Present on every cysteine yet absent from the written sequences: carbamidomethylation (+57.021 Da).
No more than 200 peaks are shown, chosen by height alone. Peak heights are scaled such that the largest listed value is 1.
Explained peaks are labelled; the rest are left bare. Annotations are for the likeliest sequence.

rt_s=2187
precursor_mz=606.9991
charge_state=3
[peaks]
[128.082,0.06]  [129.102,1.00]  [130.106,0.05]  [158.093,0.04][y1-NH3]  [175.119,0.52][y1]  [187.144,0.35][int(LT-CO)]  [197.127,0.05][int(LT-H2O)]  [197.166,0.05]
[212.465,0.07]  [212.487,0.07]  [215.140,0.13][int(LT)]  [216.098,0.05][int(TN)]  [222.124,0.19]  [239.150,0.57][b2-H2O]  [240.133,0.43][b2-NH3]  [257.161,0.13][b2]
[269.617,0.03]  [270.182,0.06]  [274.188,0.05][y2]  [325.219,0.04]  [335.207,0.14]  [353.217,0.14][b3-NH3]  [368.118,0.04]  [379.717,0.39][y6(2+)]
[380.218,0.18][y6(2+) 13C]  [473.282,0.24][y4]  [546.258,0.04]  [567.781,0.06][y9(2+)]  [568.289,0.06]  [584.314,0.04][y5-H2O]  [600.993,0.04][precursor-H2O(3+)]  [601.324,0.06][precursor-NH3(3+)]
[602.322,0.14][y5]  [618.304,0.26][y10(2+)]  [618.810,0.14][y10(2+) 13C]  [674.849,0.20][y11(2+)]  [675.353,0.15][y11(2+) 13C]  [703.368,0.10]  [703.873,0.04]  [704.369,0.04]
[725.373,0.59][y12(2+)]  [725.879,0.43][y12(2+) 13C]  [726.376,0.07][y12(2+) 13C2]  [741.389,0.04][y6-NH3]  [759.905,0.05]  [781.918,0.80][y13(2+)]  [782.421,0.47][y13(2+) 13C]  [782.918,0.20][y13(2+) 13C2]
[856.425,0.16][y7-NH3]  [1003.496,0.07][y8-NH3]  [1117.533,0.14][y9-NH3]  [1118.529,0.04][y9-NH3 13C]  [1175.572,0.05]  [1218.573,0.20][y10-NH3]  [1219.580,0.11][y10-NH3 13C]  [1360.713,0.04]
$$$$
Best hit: QKLTITNFDREAQVR (confidence 0.99)
Theoretical neutral mass: 1817.9748 Da
Precursor error: +0.4 ppm
Share of listed intensity explained: 77%
Precursor neutral mass: 1817.975 Da

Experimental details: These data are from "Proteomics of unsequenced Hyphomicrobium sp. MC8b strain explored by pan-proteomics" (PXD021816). The sample derives from Hyphomicrobium sp. MC8b. Sample details: strain: MC8b; material: cells; medium: mineral minimal medium; time: exponential phase; genome: PRJEB40967. The peptides result from digestion with trypsin. Measured on Q Exactive HF.